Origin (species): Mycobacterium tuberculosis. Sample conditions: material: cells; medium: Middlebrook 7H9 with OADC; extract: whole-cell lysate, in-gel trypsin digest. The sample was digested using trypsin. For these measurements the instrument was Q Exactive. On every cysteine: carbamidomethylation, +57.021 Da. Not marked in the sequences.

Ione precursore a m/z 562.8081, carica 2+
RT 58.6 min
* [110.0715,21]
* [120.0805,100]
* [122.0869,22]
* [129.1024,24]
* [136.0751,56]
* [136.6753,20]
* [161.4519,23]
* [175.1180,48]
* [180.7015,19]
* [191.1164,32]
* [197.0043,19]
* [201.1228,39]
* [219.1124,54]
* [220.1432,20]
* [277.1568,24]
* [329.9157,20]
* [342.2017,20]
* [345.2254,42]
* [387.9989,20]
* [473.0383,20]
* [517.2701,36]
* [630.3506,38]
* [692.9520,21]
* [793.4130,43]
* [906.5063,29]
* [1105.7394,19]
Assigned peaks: 175.1180 = y(1)+ +R | 345.2254 = y(3)+ +LG | 517.2701 = y(5)+ +GD | 630.3506 = y(6)+ +L | 793.4130 = y(7)+ +Y | 906.5063 = y(8)+ +I | 219.1124 = b(2)+ +FA | 191.1164 = a(2)+ | 120.0805 = immonium F | 136.0751 = immonium Y
Top candidate: FAIYLGDLGR
ID confidence: 0.99
Lower-ranked matches: none in contention
Elemental formula: C53H81N13O14 | Calculated monoisotopic mass: 1123.6026 Da | Mass error: -0.8 ppm | Explained intensity: 58% | Protein: Uncharacterized protein Rv2468c (Rv2468c, P9WLA7) | Taxon: Mycobacterium tuberculosis | Observed mass: 1123.602 Da | Stretches of unproven order: F1-A2, G6-D7, L8-G9